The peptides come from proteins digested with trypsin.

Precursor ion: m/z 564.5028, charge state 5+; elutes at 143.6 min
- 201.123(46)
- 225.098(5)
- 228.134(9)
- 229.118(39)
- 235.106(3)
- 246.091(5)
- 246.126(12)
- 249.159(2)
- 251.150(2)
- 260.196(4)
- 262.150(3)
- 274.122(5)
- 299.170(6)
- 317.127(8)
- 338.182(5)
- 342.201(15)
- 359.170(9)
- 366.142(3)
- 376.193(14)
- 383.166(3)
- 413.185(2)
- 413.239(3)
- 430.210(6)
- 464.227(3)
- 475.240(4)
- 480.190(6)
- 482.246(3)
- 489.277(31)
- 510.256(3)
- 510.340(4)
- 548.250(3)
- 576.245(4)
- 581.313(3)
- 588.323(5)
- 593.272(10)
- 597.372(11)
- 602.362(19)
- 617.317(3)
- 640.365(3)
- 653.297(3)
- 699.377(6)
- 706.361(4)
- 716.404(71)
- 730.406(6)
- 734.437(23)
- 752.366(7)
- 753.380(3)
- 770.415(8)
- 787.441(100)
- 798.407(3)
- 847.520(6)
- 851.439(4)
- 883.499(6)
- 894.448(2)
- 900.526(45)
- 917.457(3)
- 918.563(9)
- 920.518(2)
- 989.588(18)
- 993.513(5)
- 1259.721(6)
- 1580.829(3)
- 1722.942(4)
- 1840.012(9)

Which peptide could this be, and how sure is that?
- INMAYLC(cam)IVGSHTVNGVAAIHSHLLK, firm

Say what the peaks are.
b2 228.134 | y2 260.196 | GVAA internal 299.170 | NMA internal 317.127 | HTV internal 338.182 | b3 359.170 | GSHT internal 383.166 | b4-NH3 413.185 | b4 430.210 | IHSH internal 475.240 | NMAY internal 480.190 | y4 510.340 | b5-NH3 576.245 | b5 593.272 | y5 597.372 | b6 706.361 | y6 734.437 | y7 847.520 | y8-H2O 900.526 | y8 918.563 | y18²⁺ 920.518 | y9 989.588 | y12 1259.721 | y17-H2O 1722.942 | y18 1840.012